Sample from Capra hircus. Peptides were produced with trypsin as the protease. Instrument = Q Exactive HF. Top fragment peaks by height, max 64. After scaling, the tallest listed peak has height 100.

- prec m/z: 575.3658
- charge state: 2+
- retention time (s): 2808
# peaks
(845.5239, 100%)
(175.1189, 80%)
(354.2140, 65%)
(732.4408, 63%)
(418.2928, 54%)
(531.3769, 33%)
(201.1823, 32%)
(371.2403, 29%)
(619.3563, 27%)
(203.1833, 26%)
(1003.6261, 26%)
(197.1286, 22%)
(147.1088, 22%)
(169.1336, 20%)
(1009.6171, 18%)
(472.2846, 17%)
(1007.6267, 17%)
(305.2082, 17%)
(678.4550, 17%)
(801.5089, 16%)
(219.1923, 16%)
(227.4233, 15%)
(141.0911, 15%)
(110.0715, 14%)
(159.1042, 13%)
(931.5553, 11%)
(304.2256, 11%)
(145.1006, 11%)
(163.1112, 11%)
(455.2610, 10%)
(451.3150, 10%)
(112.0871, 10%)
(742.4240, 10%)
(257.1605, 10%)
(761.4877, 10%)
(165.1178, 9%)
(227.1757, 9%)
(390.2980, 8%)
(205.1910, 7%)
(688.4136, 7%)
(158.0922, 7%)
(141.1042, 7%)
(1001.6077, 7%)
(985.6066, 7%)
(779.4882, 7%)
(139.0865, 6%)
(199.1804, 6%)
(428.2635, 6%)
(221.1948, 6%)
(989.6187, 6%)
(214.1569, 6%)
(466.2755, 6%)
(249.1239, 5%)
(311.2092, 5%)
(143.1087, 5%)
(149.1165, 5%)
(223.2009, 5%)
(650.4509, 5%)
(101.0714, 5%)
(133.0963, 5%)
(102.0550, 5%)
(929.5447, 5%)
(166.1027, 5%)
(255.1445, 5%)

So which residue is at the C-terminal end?
R, that is, arginine.

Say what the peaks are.
112.0871 imm R-NH3, 158.0922 y1-NH3+, 169.1336 internal PV-CO, 175.1189 y1+, 197.1286 internal PV, 249.1239 internal FT, 257.1605 y2-NH3+, 354.2140 y3-NH3+, 371.2403 y3+, 390.2980 a1+, 418.2928 b1+, 455.2610 y4-NH3+, 472.2846 y4+, 531.3769 b2+, 619.3563 y5+, 650.4509 a3+, 678.4550 b3+, 732.4408 y6+, 761.4877 b4-H2O+, 779.4882 b4+

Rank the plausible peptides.
(+304.21)-ILFTPVR
Confidence: secure
Alternative assignments: none

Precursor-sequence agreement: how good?
Calculated m/z 575.3685 implies an error of -4.7 ppm.

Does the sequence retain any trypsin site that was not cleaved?
Zero missed sites.

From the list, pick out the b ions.
b1, b2, b3 and b4.